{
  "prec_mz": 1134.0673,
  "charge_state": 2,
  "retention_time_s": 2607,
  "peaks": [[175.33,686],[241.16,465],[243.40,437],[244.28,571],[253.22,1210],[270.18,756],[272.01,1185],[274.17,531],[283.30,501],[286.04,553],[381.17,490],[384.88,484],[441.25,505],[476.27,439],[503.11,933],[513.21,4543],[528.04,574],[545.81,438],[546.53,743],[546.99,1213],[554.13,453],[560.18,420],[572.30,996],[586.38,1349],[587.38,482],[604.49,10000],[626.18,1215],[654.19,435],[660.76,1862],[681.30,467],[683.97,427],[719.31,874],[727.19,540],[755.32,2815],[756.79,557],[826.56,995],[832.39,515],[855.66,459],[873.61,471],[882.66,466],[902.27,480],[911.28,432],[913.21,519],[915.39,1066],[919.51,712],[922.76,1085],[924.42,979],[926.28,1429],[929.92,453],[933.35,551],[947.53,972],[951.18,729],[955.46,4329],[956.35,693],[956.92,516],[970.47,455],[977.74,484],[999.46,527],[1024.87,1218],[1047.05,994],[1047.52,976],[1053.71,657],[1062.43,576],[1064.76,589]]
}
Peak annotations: 604.49 [y5], 513.21 [b4], 955.46 [b8], 755.32 [b6], 660.76 [b11²⁺], 586.38 [y5-H2O], 626.18 [b5], 546.99 [b9²⁺], 253.22 [b2-NH3], 272.01 [y2-NH3], 826.56 [b7], 1047.05 [b18²⁺], 947.53 [y8], 503.11 [y4], 719.31 [y6], 270.18 [b2], 956.35 [b8 13C], 999.46 [y17²⁺], 381.17 [b3-NH3], 587.38 [y5-H2O 13C]
Best candidate: LRQDLEAEHVEVEDTTLNR (confidence 0.99)
Mods: none | Monoisotopic mass: 2266.1190 Da | Bonds covered: 12 of 18 | Protein match: BolA-like protein 2 (Bola2, Q8BGS2) | Taxon: Mus musculus | Order not fixed by the main ion series: L1-R2, Q3-D4, V10-E11, V12-E13, T16-N18

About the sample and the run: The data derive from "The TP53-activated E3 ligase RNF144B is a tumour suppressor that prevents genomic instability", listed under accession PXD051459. The sample comes from Mus musculus. The sample: material: oncogene-expressing (E1A, HRas G12V) mouse embryonic fibroblasts; genotype: control shRNA (Renilla); medium: DMEM with 10% FBS. The digesting enzyme was trypsin. Mass spectrometer Orbitrap Eclipse, fragmentation HCD. Fragment masses are of low resolution, good to about 0.5 m/z.